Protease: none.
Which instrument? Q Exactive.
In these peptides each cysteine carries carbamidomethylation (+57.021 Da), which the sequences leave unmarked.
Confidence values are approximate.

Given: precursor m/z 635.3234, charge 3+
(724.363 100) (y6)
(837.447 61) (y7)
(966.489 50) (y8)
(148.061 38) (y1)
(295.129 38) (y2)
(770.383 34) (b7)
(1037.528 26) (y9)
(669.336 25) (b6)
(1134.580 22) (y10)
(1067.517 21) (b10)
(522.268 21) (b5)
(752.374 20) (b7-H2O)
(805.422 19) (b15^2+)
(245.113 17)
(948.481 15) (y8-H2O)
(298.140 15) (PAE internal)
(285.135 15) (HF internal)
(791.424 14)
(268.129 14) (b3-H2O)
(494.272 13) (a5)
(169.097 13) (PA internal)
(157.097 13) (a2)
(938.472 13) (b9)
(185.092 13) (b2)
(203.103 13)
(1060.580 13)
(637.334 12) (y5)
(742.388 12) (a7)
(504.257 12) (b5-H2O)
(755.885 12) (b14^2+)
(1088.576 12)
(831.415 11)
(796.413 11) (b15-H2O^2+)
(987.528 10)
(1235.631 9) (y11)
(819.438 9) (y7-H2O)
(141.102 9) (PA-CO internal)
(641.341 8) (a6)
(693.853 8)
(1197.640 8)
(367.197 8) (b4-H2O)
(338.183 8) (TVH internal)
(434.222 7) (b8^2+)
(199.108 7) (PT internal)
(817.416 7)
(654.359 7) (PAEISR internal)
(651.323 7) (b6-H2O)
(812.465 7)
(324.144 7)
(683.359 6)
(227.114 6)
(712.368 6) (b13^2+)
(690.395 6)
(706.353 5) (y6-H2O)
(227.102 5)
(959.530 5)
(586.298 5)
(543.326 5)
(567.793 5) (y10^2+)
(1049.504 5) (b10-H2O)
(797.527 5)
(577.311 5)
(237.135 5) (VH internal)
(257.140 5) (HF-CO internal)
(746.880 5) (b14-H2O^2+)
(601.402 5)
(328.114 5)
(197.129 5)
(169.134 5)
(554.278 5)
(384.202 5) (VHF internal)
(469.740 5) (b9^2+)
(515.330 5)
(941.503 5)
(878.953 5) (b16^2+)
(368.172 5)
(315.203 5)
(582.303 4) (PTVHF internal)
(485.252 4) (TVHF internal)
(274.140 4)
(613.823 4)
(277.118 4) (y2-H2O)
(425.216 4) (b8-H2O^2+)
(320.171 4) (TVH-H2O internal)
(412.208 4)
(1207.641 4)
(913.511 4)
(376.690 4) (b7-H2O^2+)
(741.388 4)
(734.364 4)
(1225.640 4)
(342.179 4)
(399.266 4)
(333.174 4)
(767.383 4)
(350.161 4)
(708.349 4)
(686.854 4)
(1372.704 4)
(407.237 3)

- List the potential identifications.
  {"SPTVHFTPAEISRSVFE": 0.99}

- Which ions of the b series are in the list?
  b2, b5, b6, b7, b8, b9, b10, b13, b14, b15 and b16.